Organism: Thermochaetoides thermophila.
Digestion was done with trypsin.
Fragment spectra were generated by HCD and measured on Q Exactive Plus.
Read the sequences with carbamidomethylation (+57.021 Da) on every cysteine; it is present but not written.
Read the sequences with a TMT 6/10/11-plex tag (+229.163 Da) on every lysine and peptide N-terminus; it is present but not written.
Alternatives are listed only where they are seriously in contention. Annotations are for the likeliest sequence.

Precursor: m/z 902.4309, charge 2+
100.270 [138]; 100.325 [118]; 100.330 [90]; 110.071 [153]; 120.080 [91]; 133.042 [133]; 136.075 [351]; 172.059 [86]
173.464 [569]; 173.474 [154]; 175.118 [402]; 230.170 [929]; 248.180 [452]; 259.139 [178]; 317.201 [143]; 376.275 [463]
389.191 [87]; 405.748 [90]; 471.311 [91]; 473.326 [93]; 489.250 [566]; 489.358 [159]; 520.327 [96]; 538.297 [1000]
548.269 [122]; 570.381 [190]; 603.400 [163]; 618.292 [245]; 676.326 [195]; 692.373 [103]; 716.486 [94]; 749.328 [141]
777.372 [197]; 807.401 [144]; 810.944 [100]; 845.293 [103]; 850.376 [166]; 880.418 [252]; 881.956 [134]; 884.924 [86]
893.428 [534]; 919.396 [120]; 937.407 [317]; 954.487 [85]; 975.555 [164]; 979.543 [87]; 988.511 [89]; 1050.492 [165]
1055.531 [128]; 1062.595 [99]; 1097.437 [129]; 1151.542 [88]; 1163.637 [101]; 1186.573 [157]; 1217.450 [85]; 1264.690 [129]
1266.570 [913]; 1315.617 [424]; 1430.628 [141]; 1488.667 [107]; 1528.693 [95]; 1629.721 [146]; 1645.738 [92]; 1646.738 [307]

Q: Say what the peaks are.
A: y(1)+ +R 175.118 | y(4)+ +YVT 538.297 | y(8)+ 954.487 | y(9)+ +T 1055.531 | y(10)+ +M 1186.573 | y(11)+ +E 1315.617 | y(12)+ +D 1430.628 | b(1)+ +S 317.201 | b(3)+ +GD 489.250 | b(4)+ +E 618.292 | b(5)+ +M 749.328 | b(6)+ +T 850.376 | b(7)+ +S 937.407 | b(8)+ +L 1050.492 | b(9)+ +T 1151.542 | b(10)+ +D 1266.570 | b(12)+ +YV 1528.693 | y(2)-NH3+ 259.139 | b(7)-H2O+ 919.396 | precursor-H2O++ 893.428 | Imm-Y 136.075 | whole tag 230.170

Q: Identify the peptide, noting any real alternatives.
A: SGDEMTSLTDYVTR
Confidence in the match: 0.99

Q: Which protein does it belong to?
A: Heat shock protein hsp90-like protein (CTHT_0068330, G0SH15, Chaetomium thermophilum), residues 451 to 464.

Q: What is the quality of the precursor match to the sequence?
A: The theoretical m/z is 902.4352, which gives an error of -4.8 ppm.

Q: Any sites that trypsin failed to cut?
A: No site was missed.

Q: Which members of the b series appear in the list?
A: b1, b3, b4, b5, b6, b7, b8, b9, b10 and b12.